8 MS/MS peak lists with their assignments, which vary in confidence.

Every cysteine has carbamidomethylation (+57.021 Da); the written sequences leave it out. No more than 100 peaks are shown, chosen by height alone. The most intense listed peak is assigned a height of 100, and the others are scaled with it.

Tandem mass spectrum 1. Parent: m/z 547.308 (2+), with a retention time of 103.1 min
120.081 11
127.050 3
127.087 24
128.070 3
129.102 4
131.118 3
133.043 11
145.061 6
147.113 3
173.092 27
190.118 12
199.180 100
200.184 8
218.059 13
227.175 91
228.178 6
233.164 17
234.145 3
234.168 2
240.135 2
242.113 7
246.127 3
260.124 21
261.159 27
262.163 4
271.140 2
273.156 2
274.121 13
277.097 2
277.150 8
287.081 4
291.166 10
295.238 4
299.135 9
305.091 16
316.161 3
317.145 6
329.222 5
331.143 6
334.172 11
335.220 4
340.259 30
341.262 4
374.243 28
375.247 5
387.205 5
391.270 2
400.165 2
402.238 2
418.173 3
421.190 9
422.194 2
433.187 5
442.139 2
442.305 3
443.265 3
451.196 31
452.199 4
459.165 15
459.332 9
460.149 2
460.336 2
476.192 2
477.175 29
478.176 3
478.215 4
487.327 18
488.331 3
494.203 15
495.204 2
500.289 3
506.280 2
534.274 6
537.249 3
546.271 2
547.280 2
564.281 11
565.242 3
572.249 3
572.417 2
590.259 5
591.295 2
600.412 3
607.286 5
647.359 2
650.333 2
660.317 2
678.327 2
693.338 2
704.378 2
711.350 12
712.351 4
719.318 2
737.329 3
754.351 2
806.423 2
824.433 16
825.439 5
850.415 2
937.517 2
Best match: no peptide assigned
Precursor neutral mass: 1092.601 Da

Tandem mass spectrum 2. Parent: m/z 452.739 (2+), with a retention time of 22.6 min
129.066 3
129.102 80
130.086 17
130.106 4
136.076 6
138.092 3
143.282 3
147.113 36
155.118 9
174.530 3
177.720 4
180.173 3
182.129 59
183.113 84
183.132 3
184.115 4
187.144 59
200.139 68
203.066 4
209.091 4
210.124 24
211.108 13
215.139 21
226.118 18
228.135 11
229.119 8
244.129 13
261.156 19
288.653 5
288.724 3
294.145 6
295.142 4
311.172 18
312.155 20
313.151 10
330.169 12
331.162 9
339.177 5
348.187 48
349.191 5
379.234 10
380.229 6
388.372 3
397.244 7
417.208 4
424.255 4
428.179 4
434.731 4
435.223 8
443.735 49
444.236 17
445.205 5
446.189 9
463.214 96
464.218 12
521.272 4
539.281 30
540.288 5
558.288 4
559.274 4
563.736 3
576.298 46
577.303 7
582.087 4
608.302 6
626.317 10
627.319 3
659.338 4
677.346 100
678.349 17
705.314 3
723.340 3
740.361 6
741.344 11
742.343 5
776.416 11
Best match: QVTLDSNK (prob. 99%)
Precursor neutral mass: 903.463 Da
Assignments: y1-H2O = 129.102, y1-NH3 = 130.086, y1-H2O isotope = 130.106, y1 = 147.113, internal-TL-CO = 187.144, a2 = 200.139, internal-DS = 203.066, b2-H2O = 210.124, b2-NH3 = 211.108, internal-TL = 215.139, b2 = 228.135, internal-LD = 229.119, y2-NH3 = 244.129, y2 = 261.156, y5++ = 288.653, b3-H2O = 311.172, b3-NH3 = 312.155, y6-H2O++ = 330.169, y3-NH3 = 331.162, y6++ = 339.177, y3 = 348.187, y3 isotope = 349.191, b4-H2O = 424.255, prec-H2O++ = 443.735, prec-H2O++ isotope = 444.236, y4-H2O = 445.205, y4-NH3 = 446.189, y4 = 463.214, y4 isotope = 464.218, b5-H2O = 539.281, b5-H2O isotope = 540.288, y5-H2O = 558.288, y5-NH3 = 559.274, y5 = 576.298, y5 isotope = 577.303, b6-H2O = 626.317, b6-H2O isotope = 627.319, y6-H2O = 659.338, y6 = 677.346, y6 isotope = 678.349, b7-H2O = 740.361, b7-NH3 = 741.344, b7-NH3 isotope = 742.343, y7 = 776.416

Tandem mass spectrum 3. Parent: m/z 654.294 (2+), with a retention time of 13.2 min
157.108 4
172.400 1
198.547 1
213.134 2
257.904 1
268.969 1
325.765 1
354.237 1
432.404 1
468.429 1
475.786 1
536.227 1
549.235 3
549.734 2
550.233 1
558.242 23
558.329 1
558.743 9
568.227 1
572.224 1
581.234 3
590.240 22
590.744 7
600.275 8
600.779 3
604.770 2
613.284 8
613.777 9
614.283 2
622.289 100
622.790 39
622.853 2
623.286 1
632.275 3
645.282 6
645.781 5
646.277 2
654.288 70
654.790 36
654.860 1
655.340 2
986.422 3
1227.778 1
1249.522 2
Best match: unidentified
Precursor neutral mass: 1306.573 Da

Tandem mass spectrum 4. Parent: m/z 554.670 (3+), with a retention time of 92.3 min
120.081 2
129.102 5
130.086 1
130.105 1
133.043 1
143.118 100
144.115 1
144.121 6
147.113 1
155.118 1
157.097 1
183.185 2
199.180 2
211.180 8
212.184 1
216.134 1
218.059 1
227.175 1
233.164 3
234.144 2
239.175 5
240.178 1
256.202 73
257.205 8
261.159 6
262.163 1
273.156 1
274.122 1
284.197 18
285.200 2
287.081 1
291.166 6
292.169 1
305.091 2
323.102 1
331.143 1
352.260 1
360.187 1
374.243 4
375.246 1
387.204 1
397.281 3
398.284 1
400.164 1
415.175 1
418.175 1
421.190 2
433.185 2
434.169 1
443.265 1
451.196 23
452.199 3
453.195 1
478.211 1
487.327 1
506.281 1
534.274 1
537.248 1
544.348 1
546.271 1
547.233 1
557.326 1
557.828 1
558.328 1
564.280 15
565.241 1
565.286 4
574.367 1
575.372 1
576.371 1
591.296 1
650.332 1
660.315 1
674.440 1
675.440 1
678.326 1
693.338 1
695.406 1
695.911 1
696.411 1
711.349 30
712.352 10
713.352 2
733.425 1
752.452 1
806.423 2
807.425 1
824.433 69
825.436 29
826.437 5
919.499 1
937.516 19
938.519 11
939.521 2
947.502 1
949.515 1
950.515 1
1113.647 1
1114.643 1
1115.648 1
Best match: no reliable match
Precursor neutral mass: 1660.988 Da

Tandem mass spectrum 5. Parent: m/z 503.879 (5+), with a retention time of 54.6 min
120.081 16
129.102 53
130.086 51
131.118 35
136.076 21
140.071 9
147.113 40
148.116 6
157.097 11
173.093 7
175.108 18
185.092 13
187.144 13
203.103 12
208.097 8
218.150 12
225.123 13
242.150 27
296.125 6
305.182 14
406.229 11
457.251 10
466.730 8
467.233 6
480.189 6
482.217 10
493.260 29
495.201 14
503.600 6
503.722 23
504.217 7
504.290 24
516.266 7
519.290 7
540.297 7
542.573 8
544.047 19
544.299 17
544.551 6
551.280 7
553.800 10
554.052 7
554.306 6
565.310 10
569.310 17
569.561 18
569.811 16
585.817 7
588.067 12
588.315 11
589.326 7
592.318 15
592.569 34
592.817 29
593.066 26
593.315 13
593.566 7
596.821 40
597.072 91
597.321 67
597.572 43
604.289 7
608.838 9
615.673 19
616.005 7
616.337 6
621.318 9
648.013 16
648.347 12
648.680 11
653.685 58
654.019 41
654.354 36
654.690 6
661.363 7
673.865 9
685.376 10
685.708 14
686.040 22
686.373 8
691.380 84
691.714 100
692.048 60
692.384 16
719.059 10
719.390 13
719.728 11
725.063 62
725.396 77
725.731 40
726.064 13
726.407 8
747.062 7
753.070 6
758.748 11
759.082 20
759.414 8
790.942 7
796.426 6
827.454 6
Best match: IQTTLNFERIPRKPAEQSTSAK (prob. 99%)
Precursor neutral mass: 2514.359 Da
Assignments: imm(F) = 120.081, y1-H2O = 129.102, y1-NH3 = 130.086, y1 = 147.113, y1 isotope = 148.116, y2 = 218.150, b2-NH3 = 225.123, b2 = 242.150, y3 = 305.182, y4 = 406.229, y5 = 493.260, b5-NH3 = 540.297, y11-H2O++ = 592.817, y11-H2O++ isotope = 593.315, y6-NH3 = 604.289, b10++ = 608.838, y16+++ = 615.673, y16+++ isotope = 616.005, y16+++ 2nd isotope = 616.337, y6 = 621.318, y17+++ = 653.685, y17+++ isotope = 654.019, y17+++ 2nd isotope = 654.354, y17+++ 3rd isotope = 654.690, y18+++ = 691.380, y18+++ isotope = 691.714, y18+++ 2nd isotope = 692.048, y18+++ 3rd isotope = 692.384, y19+++ = 725.063, y19+++ isotope = 725.396, y19+++ 2nd isotope = 725.731, y19+++ 3rd isotope = 726.064, y20+++ = 758.748, y20+++ isotope = 759.082, y20+++ 2nd isotope = 759.414, b13-NH3++ = 790.942

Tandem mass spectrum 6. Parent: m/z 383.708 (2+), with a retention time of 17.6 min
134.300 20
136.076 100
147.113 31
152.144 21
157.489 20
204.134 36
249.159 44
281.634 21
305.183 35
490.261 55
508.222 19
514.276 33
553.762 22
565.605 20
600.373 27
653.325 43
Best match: IYNATGK (prob. 90%)
Precursor neutral mass: 765.401 Da
Assignments: imm(Y) = 136.076, y1 = 147.113, y2 = 204.134, a2 = 249.159, y3 = 305.183, y5 = 490.261, y6 = 653.325

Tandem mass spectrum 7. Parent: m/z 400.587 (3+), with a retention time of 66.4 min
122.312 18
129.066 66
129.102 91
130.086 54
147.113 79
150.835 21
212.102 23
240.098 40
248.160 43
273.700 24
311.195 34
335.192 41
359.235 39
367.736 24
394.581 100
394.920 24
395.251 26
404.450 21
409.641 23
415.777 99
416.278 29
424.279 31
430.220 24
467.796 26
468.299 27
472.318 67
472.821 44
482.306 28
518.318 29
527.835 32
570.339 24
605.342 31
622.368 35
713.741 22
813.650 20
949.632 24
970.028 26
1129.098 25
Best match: QQILRLLSTK (prob. 98%)
Precursor neutral mass: 1198.739 Da
Assignments: y1-H2O = 129.102, y1-NH3 = 130.086, y1 = 147.113, b2-NH3 = 240.098, y2 = 248.160, b5-H2O++ = 311.195, y3 = 335.192, y6++ = 359.235, b6-H2O++ = 367.736, prec-H2O+++ = 394.581, prec-H2O+++ isotope = 394.920, prec-H2O+++ 2nd isotope = 395.251, y7++ = 415.777, y7++ isotope = 416.278, b7-H2O++ = 424.279, b8-H2O++ = 467.796, b8-H2O++ isotope = 468.299, y8++ = 472.318, y8++ isotope = 472.821, b9-H2O++ = 518.318, y9-NH3++ = 527.835, b5-NH3 = 622.368

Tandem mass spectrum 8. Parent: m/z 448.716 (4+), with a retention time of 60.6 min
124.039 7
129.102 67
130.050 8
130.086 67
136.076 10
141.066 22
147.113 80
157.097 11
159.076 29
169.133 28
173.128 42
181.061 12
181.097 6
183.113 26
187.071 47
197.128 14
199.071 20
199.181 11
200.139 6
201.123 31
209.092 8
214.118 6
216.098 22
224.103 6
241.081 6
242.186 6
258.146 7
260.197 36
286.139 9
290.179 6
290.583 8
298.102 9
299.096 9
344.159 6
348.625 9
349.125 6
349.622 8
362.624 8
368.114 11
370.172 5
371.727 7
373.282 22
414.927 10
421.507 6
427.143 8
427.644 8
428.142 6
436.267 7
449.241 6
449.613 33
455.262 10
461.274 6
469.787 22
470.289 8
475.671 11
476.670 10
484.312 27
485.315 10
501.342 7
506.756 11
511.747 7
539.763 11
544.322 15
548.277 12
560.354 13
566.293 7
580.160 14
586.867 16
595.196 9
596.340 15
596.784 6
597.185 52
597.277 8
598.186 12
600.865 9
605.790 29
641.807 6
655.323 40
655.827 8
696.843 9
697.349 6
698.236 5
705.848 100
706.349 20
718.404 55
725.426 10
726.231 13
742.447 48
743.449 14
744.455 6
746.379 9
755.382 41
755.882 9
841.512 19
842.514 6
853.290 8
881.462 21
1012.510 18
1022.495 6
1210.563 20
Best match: no reliable match
Precursor neutral mass: 1790.835 Da

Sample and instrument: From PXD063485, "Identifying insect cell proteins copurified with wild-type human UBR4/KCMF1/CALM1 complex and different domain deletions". Derived from Trichoplusia ni. Sample details: strain: High Five cells; material: purified recombinant human UBR4/KCMF1/CALM1 complex with copurified insect proteins; extract: HisTrap affinity and size-exclusion purification. The proteins had been digested by trypsin. Tandem mass spectra were obtained on Orbitrap Exploris 480 by means of HCD fragmentation.